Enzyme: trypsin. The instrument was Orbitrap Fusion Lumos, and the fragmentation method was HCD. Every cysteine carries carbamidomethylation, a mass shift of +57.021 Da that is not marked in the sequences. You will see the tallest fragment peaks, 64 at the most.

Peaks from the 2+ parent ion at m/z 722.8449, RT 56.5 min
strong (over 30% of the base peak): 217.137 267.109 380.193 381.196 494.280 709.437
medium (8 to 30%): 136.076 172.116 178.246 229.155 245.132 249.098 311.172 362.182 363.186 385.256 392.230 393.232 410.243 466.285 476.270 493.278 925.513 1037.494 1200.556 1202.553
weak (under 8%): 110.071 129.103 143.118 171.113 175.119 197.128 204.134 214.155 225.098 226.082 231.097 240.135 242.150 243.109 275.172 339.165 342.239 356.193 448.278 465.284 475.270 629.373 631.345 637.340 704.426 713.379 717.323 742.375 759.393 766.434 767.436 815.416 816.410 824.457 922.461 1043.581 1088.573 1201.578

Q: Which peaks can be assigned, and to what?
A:
- 204.134: y2
- 275.172: y3
- 631.345: y6
- 759.393: y7
- 922.461: y8
- 1037.494: y9
- 1200.556: y10
- 245.132: b2
- 129.103: y1-H2O
- 742.375: y7-NH3
- 217.137: a2
- 242.150: internal-LAG
- 136.076: Y immonium

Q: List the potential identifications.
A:
1) MIYDYQENLAGK | near certain, 99%
Probably mixed in: QNLYTDPQVPIR/2 at m/z 722.38, with y1 175.119, b2 243.109, b3 356.193, y3 385.256, y6 709.437, y8 925.513, y9 1088.573